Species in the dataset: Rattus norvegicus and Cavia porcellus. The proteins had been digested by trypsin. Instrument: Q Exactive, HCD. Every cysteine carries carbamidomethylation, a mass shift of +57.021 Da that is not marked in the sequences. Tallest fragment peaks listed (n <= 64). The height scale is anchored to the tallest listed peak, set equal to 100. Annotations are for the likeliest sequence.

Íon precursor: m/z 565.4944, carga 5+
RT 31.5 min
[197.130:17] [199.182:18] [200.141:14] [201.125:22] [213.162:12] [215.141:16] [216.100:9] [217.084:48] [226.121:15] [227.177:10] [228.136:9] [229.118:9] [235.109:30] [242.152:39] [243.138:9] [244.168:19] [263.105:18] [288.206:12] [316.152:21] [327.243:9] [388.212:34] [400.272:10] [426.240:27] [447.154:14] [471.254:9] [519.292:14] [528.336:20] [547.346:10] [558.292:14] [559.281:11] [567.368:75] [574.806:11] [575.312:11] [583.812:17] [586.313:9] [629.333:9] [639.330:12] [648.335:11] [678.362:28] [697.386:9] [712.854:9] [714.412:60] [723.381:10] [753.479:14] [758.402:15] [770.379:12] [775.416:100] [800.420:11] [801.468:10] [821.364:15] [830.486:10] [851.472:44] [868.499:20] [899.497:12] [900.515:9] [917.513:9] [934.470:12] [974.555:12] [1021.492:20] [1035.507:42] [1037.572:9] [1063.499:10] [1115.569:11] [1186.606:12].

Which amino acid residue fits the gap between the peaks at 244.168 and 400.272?
The gap equals 156.104 and corresponds to arginine (R), which has a residue mass of 156.101.

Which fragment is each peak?
244.168 → y2 +PK
400.272 → y3 +R
528.336 → y4 +Q
714.412 → y5 +W
851.472 → y6 +H
426.240 → y6 2+
1037.572 → y8 +SV
519.292 → y8 2+
583.812 → y9 2+ +E
648.335 → y10 2+ +E
712.854 → y11 2+ +E
217.084 → b2 +SE
316.152 → b3 +V
758.402 → b7
1115.569 → b10 +NKD
558.292 → b10 2+
1186.606 → b11 +A
697.386 → y5-NH3
574.806 → y9-H2O 2+
639.330 → y10-H2O 2+
471.254 → int WQR
575.312 → y9-H2O 2+ 13C

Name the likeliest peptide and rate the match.
SEVLESLNKDAVNEEESVHWQRPK
Certainty: firm, 99%

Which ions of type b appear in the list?
b2, b3, b7, b10 and b11.